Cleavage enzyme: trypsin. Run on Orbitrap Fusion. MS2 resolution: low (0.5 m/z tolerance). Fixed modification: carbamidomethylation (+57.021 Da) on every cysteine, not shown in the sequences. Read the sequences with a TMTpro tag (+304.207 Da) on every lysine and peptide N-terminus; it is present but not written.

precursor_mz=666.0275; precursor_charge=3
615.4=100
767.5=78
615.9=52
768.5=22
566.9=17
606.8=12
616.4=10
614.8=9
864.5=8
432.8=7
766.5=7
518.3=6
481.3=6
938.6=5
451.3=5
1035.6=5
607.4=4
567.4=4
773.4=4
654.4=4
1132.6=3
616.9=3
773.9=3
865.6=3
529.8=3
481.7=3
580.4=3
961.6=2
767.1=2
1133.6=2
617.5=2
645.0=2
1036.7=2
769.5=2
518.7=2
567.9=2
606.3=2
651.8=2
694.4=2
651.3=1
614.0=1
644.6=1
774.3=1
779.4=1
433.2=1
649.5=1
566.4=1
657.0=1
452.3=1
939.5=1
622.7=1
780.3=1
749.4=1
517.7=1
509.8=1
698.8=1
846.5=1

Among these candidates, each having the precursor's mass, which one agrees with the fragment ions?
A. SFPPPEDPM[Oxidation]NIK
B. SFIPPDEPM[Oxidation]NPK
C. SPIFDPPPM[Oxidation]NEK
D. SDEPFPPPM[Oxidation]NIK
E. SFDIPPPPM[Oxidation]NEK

E - SFDIPPPPM[Oxidation]NEK.

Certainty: secure
Fragment matches: 451.3 [y1], 452.3 [y1 13C], 481.3 [b6^2+], 518.3 [y6^2+], 529.8 [b7^2+], 566.9 [y7^2+], 580.4 [y2], 615.4 [y8^2+], 654.4 [b3], 767.5 [b4], 768.5 [b4 13C], 773.4 [b11^2+], 864.5 [b5], 865.6 [b5 13C], 938.6 [y5], 939.5 [y5 13C], 961.6 [b6], 1035.6 [y6], 1036.7 [y6 13C], 1132.6 [y7], 1133.6 [y7 13C]